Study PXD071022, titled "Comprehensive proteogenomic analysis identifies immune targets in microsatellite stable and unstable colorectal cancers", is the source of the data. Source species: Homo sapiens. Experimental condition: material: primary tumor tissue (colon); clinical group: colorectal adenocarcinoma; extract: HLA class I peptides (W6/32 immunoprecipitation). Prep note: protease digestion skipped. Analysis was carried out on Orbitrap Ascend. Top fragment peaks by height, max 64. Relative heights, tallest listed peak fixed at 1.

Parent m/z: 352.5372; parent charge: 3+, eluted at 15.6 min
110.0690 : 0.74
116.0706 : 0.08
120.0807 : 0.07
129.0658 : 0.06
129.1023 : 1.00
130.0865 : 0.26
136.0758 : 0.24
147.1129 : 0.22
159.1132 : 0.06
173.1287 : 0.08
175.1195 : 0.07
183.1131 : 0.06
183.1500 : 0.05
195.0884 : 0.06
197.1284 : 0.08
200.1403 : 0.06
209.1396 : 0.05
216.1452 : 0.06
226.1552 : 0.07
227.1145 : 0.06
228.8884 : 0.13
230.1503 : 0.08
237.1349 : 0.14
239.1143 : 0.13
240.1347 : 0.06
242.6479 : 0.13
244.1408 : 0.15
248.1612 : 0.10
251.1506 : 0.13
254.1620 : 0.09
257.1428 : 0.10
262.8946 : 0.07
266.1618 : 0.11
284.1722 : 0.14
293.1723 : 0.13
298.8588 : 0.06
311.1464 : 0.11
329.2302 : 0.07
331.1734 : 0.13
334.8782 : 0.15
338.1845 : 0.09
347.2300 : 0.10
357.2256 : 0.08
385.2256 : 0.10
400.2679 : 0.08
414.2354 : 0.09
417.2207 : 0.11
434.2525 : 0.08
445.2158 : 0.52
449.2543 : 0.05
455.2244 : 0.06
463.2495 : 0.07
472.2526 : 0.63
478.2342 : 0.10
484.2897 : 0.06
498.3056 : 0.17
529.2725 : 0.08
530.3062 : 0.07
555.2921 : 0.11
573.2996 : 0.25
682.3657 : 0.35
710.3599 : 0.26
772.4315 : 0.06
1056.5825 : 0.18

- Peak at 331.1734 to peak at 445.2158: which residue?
  The two peaks differ by 114.0424; this matches asparagine (N), residue mass 114.0429.

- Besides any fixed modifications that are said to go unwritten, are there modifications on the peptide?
  No.

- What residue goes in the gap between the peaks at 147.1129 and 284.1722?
  The step is 137.0593; histidine (H) has residue mass 137.0589 and matches it.

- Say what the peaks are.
  y1 +K 147.1129, y2 +H 284.1722, y4 +TI 498.3056, b2 +RS 244.1408, b3 +S 331.1734, b4 +N 445.2158, b7 +LTI 772.4315, y1-H2O 129.1023, y1-NH3 130.0865, y2-H2O 266.1618, b2-NH3 227.1145, a2 216.1452, a4 417.2207

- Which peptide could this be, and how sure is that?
  RSSNLTIHK
Confidence in the match: 99%
Probable second peptide in the scan: RSLDTHVTK, 3+, precursor 352.87. Ions: y2 248.1612, y3 347.2300, b3 357.2256, b4 472.2526, y4 484.2897, b5 573.2996, b6 710.3599